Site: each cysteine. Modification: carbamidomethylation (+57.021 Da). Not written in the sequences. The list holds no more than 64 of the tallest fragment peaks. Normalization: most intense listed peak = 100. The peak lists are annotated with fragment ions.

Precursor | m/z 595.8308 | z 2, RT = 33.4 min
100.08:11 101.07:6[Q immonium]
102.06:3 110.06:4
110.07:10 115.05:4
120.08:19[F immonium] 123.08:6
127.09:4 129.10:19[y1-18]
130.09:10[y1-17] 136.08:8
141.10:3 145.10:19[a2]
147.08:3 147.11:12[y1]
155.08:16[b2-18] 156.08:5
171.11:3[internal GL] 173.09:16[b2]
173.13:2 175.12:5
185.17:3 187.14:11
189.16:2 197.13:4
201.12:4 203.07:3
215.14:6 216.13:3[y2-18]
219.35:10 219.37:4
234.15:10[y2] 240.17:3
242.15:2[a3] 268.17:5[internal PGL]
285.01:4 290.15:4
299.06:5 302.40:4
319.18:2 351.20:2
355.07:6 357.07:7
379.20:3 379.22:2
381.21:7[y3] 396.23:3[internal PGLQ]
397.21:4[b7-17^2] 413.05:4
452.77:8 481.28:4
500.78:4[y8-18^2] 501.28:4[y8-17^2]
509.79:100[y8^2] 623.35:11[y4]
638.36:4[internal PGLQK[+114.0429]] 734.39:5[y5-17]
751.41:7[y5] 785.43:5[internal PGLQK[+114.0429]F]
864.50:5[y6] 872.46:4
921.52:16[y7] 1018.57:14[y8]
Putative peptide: ATPGLQK[+114.0429]FSK - 99%
Molecular formula: C53H87N15O16; Monoisotopic mass: 1189.6455 Da; Intensity explained: 65%; Bond coverage: 8 of 9; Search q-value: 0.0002; Order not fixed by the main ion series: A1-T2

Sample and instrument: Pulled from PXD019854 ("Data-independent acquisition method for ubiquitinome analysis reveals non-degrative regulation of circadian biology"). Organism: Homo sapiens. Proteolysis: trypsin. The spectra come from Q Exactive, and fragmentation was by HCD.